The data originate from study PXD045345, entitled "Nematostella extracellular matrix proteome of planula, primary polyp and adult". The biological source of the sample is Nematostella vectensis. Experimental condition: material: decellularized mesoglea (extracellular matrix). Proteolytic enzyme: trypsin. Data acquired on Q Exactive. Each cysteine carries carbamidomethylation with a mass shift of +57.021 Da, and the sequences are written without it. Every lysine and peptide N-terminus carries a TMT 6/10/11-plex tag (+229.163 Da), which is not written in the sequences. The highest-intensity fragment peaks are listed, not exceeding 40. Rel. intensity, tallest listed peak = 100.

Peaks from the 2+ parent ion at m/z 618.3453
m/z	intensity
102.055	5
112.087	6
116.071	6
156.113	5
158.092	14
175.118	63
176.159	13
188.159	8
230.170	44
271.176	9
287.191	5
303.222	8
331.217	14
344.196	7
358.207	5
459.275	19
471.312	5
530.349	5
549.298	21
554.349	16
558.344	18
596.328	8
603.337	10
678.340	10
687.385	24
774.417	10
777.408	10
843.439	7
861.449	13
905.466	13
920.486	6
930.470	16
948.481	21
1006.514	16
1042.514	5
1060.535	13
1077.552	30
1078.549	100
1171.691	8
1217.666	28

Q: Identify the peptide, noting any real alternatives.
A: TQVESSSLR
Certainty: 99%

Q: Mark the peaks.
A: Imm-E 102.055, Imm-R-NH3 112.087, y1-NH3 158.092, y1 175.118, whole tag 230.170, y2-NH3 271.176, a1 303.222, b1 331.217, y3-NH3 358.207, b2 459.275, a3 530.349, y5 549.298, b3 558.344, y6 678.340, b4 687.385, b5 774.417, y7 777.408, b6-H2O 843.439, b6 861.449, y8 905.466, a7 920.486, b7-H2O 930.470, b7 948.481

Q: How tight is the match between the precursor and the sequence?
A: The calculated m/z comes out at 618.3433, for an error of +3.3 ppm.